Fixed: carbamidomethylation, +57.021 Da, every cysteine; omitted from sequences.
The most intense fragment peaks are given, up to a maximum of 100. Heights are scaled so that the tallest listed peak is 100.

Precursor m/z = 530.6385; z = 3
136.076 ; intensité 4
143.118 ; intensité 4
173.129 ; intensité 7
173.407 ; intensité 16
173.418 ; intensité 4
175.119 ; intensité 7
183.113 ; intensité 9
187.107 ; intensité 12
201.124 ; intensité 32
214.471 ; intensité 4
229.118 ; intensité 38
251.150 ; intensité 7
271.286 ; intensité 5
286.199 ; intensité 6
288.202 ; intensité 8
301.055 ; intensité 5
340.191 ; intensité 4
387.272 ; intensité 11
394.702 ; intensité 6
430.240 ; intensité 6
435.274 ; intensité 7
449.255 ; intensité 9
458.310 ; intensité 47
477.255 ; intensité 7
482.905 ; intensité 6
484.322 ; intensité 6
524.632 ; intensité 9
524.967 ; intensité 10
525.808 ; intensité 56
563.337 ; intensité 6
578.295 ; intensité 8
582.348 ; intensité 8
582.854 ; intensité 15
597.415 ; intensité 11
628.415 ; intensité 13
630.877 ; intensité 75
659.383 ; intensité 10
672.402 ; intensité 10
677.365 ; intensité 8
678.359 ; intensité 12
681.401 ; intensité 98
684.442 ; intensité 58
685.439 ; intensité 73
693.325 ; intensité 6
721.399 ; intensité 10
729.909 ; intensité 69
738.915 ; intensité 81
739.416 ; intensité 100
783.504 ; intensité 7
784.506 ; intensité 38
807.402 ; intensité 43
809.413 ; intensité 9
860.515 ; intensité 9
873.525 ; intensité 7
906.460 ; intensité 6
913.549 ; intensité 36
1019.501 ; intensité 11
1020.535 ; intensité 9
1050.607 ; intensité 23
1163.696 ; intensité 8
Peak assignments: 739.416 = y(14)++ isotope, 681.401 = y(13)++, 738.915 = y(14)++, 630.877 = y(12)++, 685.439 = y(7), 729.909 = y(14)-H2O++, 525.808 = y(10)++, 458.310 = y(4), 229.118 = b(2), 784.506 = y(8), 913.549 = y(9), 201.124 = a(2), 1050.607 = y(10), 628.415 = y(6), 387.272 = y(3), 672.402 = y(13)-H2O++, 524.967 = precursor-NH3+++, 524.632 = precursor-H2O+++, 449.255 = int TPIH, 677.365 = b(6), 582.348 = y(11)++, 1163.696 = y(11), 288.202 = y(2), 175.119 = y(1), 251.150 = int IH, 286.199 = y(5)++, 394.702 = b(7)-H2O++
Best match: IDTPIHEVGGIAVLR (99%)
Modified residues: none; Molecular formula: C71H120N20O21; Monoisotopic mass: 1588.8937 Da; Mass error: -0.0 ppm; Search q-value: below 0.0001; Protein's organism: Ferrimicrobium acidiphilum; Order taken from the database: none

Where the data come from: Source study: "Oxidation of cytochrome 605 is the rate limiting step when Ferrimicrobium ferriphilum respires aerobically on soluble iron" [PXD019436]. Sampled organism(s): Ferrimicrobium acidiphilum DSM 19497. The sample: strain: DSM 19497; material: cells. Protein cleavage by trypsin. The peptide ions were fragmented by HCD; the mass spectrometer was Orbitrap Fusion.